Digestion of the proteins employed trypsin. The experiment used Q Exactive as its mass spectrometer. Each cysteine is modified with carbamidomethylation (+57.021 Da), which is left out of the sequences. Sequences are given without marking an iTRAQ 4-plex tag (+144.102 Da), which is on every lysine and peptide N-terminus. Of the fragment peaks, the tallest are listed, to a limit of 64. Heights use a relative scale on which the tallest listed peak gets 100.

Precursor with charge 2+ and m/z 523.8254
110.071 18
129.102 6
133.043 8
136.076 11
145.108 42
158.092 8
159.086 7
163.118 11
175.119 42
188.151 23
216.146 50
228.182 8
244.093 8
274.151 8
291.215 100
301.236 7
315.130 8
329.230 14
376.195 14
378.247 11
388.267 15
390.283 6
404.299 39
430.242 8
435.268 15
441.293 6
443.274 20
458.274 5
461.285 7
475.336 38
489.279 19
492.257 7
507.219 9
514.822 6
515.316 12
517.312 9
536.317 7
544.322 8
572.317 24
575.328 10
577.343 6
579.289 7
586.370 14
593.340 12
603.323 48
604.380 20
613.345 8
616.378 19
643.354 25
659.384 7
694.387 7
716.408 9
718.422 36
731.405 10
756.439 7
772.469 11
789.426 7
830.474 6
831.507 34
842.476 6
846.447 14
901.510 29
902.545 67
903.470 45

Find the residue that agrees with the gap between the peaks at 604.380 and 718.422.
Gap: 114.042 | Match: asparagine (N) | Residue mass: 114.043

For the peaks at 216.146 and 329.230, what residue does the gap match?
The observed gap, 113.084, agrees with the residue mass of leucine or isoleucine (L/I), 113.084.

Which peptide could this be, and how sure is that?
ALNEALK
Estimated confidence: 99%

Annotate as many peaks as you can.
145.108 = intact tag | 188.151 = a1 | 216.146 = b1 | 244.093 = internal NE | 291.215 = y1 | 301.236 = a2 | 315.130 = internal NEA | 329.230 = b2 | 404.299 = y2 | 443.274 = b3 | 475.336 = y3 | 514.822 = precursor-H2O++ | 515.316 = precursor-NH3++ | 544.322 = a4 | 572.317 = b4 | 586.370 = y4-H2O | 604.380 = y4 | 643.354 = b5 | 718.422 = y5 | 756.439 = b6 | 831.507 = y6

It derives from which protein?
Alanine--tRNA ligase, cytoplasmic (Aars1, Q8BGQ7), residues 870 to 876; number of other genes with the same peptide: 1.

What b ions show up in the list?
b1, b2, b3, b4, b5 and b6.

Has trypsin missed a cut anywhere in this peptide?
No missed cleavages.